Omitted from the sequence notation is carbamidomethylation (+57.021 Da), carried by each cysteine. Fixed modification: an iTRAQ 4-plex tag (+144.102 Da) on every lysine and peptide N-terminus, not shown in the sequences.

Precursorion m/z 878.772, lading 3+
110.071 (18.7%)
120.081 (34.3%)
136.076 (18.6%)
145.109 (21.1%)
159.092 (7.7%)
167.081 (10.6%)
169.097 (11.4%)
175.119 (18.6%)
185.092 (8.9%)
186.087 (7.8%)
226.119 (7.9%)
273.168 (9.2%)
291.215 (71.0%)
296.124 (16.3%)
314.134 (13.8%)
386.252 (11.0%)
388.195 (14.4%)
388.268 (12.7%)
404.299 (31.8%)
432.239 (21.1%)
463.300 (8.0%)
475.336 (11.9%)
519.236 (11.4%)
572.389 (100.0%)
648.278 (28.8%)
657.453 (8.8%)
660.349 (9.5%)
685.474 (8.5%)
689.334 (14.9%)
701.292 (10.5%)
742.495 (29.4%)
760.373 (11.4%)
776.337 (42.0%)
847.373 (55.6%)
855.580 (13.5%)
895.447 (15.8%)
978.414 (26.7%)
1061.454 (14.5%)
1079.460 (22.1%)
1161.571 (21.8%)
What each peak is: y4 at 572.39 | y1 at 291.22 | b6 at 847.37 | b5 at 776.34 | y2 at 404.30 | y6 at 742.50 | b4 at 648.28 | b7 at 978.41 | b8 at 1079.46 | cleaved tag at 145.11 | internal PSE-18 at 296.12 | b8-18 at 1061.45 | b2 at 388.20 | internal PSE at 314.13 | y7 at 855.58 | y3 at 475.34 | b3 at 519.24 | internal PA at 169.10 | internal PS-18 at 167.08 | b1 at 273.17 | internal PS at 185.09 | y5 at 685.47 | internal AN at 186.09
Peptide call: QDMEQAMTPSEMANALGLPALK
P(correct): 0.99
Alternative assignments: -
PTMs: only the fixed ones
Molecular formula: C106[13C]6H188N28[15N]2O36S3
Explained intensity: 70%
Taxon: Mus musculus

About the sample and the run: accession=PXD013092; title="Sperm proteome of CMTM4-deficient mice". The specimen is from Mus musculus. The peptides come from proteins digested with trypsin. What were the spectra measured on? Q Exactive.